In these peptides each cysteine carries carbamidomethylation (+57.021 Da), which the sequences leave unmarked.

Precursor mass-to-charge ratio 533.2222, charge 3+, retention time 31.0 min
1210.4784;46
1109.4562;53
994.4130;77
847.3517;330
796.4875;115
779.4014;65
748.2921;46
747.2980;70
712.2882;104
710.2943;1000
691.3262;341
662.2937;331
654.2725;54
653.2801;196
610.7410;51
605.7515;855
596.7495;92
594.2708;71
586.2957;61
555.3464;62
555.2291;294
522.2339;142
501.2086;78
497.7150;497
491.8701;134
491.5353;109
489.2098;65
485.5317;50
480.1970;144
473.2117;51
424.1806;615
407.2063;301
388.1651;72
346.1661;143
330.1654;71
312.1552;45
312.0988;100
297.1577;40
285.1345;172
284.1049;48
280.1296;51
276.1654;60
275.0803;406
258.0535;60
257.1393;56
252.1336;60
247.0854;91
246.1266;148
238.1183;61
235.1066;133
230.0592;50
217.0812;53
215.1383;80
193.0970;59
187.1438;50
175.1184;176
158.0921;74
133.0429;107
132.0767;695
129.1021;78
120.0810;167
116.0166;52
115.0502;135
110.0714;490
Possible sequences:
1. NCLTDFHGMDMTR (99%)
Formula: C64H100N20O22S3
Explained intensity: 68%
Cleavages seen: 11 of 12
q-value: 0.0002
Taxon: Toxoplasma gondii
Residues the ladder does not order: N1-C2
Peak identities:
110.0714,Imm-H
120.0810,Imm-F
133.0429,Imm-C(cam)
158.0921,y_1-17
175.1184,y_1
187.1438,int LT-28
215.1383,int LT
217.0812,int TD
247.0854,a_2
257.1393,int FH-28
258.0535,b_2-17
275.0803,b_2
276.1654,y_2
285.1345,int FH
312.1552,int LTD-18
330.1654,int LTD
388.1651,b_3
407.2063,y_3
424.1806,y_7^2+
489.2098,b_4
497.7150,y_8^2+
501.2086,int TDFH
522.2339,y_4
555.2291,y_9^2+
596.7495,y_10-18^2+
605.7515,y_10^2+
653.2801,y_5
662.2937,y_11^2+
710.2943,y_6
847.3517,y_7
994.4130,y_8
1109.4562,y_9

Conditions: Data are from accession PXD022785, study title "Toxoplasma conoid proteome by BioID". This sample is of Toxoplasma gondii RH origin. Sample conditions: strain: RH Δku80 TATi; material: tachyzoites; treatment: biotin; dose: 150 µM; time: 24 h; medium: ED1 medium in human foreskin fibroblasts; extract: streptavidin pulldown. Digestion of the proteins employed trypsin. Acquisition instrument: Q Exactive.